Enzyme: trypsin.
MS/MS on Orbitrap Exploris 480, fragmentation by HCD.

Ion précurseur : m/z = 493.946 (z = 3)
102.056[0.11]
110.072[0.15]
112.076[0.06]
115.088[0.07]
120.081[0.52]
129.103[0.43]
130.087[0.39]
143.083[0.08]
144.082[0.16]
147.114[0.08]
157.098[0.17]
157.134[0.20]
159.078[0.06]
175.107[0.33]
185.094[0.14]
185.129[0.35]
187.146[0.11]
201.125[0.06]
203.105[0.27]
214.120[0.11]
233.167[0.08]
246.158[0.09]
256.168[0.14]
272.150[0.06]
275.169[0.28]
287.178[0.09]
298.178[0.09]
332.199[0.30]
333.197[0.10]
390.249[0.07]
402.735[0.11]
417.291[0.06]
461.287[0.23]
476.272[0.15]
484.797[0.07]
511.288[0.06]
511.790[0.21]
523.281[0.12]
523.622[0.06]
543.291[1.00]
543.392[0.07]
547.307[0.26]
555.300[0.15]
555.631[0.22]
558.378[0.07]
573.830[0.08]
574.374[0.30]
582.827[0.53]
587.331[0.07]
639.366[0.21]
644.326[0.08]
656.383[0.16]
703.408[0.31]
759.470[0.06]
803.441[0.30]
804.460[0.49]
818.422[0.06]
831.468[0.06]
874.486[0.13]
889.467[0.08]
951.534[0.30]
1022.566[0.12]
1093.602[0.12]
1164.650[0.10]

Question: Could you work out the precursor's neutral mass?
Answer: 1478.816 Da, the result of (m/z minus 1.00728) times 3.

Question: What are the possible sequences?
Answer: TTIAAAFTELASRK (very high)

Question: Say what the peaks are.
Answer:
- y1, 147.11
- y3, 390.25
- y4, 461.29
- y5, 574.37
- y6, 703.41
- y7, 804.46
- y7^2, 402.74
- y8, 951.53
- y8^2, 476.27
- y9, 1022.57
- y9^2, 511.79
- y10, 1093.60
- y10^2, 547.31
- y11, 1164.65
- y11^2, 582.83
- y12^2, 639.37
- b2, 203.11
- y1-18, 129.10
- y1-17, 130.09
- y11-18^2, 573.83
- b2-18, 185.09
- b3-18, 298.18
- b6-18, 511.29
- a2, 175.11
- internal AA-28, 115.09
- internal AA, 143.08
- internal IA-28, 157.13
- internal AS, 159.08
- internal IA, 185.13
- internal AAA, 214.12
- internal IAA, 256.17
- Imm-E, 102.06
- Imm-F, 120.08

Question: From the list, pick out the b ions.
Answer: b2.

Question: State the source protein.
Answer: CobQ/CobB/MinD/ParA nucleotide binding domain protein (DEACI_1027, A0A8S0WM81), residues 16 to 29.

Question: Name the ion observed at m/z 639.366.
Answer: The annotation at m/z 639.366 is y12^2, which stands for the last 12 residues (IAAAFTELASRK), charge 2+.